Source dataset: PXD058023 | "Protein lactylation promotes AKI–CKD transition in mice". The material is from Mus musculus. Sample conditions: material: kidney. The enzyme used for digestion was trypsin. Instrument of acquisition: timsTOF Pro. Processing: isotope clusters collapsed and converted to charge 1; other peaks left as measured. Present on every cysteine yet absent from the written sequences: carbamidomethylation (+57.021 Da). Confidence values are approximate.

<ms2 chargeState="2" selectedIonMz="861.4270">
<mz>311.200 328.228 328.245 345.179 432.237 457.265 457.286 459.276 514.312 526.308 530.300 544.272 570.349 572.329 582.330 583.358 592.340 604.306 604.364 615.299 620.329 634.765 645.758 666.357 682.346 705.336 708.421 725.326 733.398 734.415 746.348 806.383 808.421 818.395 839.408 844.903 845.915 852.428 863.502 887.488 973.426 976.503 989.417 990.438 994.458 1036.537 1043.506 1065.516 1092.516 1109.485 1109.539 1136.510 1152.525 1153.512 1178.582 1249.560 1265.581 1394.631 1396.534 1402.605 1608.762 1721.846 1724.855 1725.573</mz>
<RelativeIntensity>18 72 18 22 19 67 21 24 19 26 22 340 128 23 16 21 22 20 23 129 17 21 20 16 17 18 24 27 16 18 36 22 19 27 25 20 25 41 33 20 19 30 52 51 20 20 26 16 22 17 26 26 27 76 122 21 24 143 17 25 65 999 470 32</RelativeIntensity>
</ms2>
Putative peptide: LK(hib)EIYENMAPGENK (confidence 0.90)
Formula: C75H120N18O26S
Theoretical neutral mass: 1720.8342 Da
Bonds covered: 8 of 13
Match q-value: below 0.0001
Protein: 26S proteasome non-ATPase regulatory subunit 2 (Psmd2, Q8VDM4)
Position in protein: 106-119
Organism: Mus musculus
Neutral mass: 1720.839 Da
Stretches of unproven order: E6-N7, P10-K14
Peak annotations: 544.272 -> y5, 615.299 -> y6, 746.348 -> y7, 989.417 -> y9, 1265.581 -> y11, 1394.631 -> y12, 1608.762 -> y13, 328.228 -> b2, 457.265 -> b3, 570.349 -> b4, 976.503 -> b7, 1178.582 -> b9, 311.200 -> b2-NH3, 852.428 -> parent-H2O²⁺, 1721.846 -> parent, 620.329 -> internal K(hib)EIY